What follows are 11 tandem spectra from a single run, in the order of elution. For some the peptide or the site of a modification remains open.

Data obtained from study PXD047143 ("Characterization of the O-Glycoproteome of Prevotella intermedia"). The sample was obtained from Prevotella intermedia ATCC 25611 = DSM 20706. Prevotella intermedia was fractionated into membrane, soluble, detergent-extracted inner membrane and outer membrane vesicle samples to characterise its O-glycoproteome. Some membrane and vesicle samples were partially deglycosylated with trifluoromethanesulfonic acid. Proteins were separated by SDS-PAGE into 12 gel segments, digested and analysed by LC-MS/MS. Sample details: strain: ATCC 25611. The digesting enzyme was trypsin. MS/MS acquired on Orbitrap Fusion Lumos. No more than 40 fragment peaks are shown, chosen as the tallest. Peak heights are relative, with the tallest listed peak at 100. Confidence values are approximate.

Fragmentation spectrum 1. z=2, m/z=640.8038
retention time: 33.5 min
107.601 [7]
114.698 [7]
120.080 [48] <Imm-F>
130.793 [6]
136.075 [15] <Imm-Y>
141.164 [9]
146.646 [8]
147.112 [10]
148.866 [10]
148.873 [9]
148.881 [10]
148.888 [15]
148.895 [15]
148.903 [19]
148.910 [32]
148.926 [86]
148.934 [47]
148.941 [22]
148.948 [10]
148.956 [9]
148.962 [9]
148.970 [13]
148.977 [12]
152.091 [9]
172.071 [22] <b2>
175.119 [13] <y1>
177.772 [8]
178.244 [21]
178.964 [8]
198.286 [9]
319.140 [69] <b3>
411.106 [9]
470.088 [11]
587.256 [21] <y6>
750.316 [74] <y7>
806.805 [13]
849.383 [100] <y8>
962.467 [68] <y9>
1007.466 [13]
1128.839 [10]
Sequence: NGFIVYNGD(-18.01)GSR
Probability correct: 55%
Other possibilities: NGFIVYNGDGS(-18.01)R [30%]

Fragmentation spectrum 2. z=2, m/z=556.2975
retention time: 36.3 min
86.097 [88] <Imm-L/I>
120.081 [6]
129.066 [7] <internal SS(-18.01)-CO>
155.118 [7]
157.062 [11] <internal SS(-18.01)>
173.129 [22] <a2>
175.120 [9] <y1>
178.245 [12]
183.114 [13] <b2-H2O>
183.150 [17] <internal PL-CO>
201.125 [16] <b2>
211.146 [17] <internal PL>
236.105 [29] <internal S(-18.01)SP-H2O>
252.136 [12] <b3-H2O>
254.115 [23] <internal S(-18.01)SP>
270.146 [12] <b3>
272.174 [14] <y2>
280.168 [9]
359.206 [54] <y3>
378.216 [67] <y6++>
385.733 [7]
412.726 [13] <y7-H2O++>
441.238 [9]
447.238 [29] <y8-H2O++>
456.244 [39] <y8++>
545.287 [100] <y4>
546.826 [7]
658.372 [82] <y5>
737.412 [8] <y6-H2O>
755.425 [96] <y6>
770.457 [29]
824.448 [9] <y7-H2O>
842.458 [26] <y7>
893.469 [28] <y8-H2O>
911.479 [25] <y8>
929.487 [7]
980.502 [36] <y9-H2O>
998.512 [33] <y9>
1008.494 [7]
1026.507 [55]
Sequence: LSS(-18.01)SPLWSPR
Probability correct: 85%
Other possibilities: LSSS(-18.01)PLWSPR [5%]
PTMs: dehydration on S3; Monoisotopic mass: 1110.5822 Da; Precursor mass error: -1.6 ppm; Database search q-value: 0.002; Order not fixed by the main ion series: none

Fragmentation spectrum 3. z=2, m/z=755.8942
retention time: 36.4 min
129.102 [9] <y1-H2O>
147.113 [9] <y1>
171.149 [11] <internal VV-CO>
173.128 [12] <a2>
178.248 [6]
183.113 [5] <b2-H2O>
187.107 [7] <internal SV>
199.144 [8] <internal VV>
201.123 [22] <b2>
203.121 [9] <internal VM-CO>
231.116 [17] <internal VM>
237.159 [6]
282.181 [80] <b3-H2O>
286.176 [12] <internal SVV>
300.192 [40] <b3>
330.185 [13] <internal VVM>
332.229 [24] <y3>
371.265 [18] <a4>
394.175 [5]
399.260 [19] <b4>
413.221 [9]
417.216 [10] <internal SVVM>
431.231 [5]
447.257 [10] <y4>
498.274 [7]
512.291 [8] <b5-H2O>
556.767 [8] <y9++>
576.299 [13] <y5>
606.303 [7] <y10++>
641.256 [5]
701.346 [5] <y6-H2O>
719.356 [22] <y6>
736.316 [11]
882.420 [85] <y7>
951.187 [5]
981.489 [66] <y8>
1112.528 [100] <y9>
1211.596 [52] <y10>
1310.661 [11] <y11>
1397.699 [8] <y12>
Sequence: LSVVMVYE(+14.02)EDGKK
Probability correct: 85%
PTMs: methylation on E8; Monoisotopic mass: 1509.7749 Da; Precursor mass error: -0.7 ppm; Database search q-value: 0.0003; Order not fixed by the main ion series: G11-K12

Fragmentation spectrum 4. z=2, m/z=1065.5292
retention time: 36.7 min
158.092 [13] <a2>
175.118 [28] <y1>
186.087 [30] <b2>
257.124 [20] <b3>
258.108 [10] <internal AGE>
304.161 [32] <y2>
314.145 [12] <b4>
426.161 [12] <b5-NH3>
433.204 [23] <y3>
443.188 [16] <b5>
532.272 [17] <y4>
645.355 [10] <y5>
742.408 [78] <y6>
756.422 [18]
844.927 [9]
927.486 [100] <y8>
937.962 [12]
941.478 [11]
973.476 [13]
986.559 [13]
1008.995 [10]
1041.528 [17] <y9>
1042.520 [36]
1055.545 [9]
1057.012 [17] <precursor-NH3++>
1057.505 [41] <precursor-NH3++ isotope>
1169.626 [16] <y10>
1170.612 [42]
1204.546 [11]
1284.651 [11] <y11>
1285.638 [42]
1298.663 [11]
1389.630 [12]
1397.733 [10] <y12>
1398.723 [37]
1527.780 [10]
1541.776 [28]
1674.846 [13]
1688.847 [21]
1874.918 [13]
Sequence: NAAGEFE(+14.02)LDKNGQPIVEER
Probability correct: 85%
PTMs: methylation on E7; Monoisotopic mass: 2129.0389 Da; Precursor mass error: +2.3 ppm; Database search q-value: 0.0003; Order not fixed by the main ion series: N1-A2, F6-E7, G12-Q13

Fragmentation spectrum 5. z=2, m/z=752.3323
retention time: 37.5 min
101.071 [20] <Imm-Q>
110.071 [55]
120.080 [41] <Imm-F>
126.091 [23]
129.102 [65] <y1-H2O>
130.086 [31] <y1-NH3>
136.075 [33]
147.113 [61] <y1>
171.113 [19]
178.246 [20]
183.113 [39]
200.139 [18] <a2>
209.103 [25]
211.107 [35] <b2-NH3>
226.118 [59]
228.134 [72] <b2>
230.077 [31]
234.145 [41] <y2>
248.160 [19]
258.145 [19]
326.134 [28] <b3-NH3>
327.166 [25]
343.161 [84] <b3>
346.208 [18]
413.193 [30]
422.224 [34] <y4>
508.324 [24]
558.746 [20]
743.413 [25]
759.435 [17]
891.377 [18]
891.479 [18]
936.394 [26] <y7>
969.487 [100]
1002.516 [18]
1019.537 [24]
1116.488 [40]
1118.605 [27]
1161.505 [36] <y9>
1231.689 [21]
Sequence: INDPQT(+79.97)FWSTSK
Probability correct: 45%

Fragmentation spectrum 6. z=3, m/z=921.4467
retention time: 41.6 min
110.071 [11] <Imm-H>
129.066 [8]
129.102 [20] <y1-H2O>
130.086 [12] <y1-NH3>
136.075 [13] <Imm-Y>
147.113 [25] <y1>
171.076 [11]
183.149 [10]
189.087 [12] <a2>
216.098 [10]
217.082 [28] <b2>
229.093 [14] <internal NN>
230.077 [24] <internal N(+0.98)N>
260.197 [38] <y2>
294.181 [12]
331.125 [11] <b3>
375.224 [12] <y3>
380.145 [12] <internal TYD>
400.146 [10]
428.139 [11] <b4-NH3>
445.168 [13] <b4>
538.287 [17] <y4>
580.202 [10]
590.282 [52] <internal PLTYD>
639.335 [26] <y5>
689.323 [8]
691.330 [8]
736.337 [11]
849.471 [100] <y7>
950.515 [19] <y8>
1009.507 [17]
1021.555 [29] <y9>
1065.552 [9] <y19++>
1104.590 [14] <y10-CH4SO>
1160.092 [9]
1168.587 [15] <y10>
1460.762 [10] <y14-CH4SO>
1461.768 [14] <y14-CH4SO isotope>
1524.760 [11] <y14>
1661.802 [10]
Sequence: TN(+0.98)NNSTLNLQHGGEIM(+15.99)ATPLTYDIK
Probability correct: 75%
Other possibilities: TNN(+0.98)NSTLNLQHGGEIM(+15.99)ATPLTYDIK [20%]

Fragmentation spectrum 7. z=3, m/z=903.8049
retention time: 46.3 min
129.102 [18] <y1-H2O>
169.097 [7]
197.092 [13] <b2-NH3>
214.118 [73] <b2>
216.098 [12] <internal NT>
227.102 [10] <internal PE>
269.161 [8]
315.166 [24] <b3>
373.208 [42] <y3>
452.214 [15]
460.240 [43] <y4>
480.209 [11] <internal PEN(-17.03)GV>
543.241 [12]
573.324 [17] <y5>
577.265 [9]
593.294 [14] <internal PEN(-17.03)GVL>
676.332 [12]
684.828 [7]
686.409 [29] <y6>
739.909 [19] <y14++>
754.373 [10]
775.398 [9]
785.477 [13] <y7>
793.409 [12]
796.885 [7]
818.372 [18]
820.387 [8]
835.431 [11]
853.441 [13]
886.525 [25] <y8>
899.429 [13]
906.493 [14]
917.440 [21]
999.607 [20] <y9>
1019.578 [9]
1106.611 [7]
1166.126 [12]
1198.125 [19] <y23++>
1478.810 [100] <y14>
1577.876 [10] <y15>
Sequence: VNTP(+15.99)GSVSDMKVPEN(-17.03)GVLTVLISPEK
Probability correct: 20%
Other possibilities: VNTPGSVSDM(+15.99)KVPEN(-17.03)GVLTVLISPEK [20%]

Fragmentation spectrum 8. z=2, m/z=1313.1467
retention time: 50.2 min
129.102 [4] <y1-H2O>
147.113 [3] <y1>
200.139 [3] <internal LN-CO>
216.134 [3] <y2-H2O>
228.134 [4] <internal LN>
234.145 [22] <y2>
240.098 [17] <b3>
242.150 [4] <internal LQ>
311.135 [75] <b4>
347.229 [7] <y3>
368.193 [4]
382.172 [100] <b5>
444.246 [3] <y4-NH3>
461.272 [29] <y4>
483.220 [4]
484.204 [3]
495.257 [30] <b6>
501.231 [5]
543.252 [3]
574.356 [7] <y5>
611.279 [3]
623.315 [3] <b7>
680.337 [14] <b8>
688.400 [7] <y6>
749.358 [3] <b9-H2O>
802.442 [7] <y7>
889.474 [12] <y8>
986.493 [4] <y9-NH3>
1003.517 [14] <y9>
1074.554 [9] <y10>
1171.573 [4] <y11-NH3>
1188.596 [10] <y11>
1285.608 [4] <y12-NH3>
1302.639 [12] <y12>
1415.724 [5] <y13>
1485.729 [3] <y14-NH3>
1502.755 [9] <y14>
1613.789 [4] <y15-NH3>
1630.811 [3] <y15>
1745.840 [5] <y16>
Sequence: AN(-17.03)AAALQGSLDQSLNNANSNNINISK
Probability correct: 70%

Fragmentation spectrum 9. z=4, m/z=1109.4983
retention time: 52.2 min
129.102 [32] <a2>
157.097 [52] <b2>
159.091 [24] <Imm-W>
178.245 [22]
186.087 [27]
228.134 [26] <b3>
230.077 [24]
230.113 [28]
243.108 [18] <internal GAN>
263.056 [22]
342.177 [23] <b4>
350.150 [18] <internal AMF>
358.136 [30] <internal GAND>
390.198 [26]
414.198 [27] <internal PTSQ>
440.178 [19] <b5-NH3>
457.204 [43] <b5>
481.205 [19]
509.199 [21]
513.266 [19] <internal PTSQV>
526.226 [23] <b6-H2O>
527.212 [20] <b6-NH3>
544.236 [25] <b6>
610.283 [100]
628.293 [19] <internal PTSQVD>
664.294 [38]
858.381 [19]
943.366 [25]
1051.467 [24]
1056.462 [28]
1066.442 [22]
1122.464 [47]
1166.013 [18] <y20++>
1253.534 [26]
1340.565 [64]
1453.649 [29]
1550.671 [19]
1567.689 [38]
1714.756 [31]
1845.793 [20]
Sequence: VGANDSPTSQVDNDNKYWIAQGQAMFNLSN(-17.03)M(+15.99)LC(+57.02)GYNEKR
Probability correct: 10%
Other possibilities: VGANDSPTSQVDNDNKYWIAQGQAMFN(-17.03)LSNM(+15.99)LC(+57.02)GYNEKR [10%]; VGANDSPTSQVDNDNKYWIAQGQAMFNLSNM(+15.99)LC(+57.02)GYN(-17.03)EKR [10%]

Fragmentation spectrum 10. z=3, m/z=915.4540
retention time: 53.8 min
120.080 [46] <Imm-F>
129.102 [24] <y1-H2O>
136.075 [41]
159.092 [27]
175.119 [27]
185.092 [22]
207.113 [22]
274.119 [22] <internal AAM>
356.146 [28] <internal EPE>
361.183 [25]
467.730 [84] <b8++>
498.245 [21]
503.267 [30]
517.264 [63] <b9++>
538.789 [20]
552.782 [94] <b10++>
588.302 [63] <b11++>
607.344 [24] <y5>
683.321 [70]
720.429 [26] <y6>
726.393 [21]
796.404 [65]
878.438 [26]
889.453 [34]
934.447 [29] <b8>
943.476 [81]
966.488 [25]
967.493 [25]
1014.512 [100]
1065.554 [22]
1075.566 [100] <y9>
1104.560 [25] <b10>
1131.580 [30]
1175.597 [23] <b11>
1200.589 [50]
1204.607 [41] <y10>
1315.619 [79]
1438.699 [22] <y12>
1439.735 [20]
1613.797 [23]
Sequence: LIHHN(+0.98)GFNVAAMSFEPEEIFAEIK
Probability correct: 70%
Other possibilities: LIHHNGFN(+0.98)VAAMSFEPEEIFAEIK [15%]

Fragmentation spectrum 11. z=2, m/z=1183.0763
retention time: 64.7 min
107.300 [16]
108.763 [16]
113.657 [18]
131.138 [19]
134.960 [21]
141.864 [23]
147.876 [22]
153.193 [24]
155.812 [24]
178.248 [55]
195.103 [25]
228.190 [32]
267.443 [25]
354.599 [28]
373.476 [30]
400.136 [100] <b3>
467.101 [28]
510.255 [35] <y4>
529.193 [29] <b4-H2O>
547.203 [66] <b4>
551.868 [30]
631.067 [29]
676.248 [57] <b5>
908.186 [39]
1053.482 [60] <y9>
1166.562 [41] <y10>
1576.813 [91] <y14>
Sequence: (+26.02)-EDEFELPTLVLSENNVTFDK
Probability correct: 40%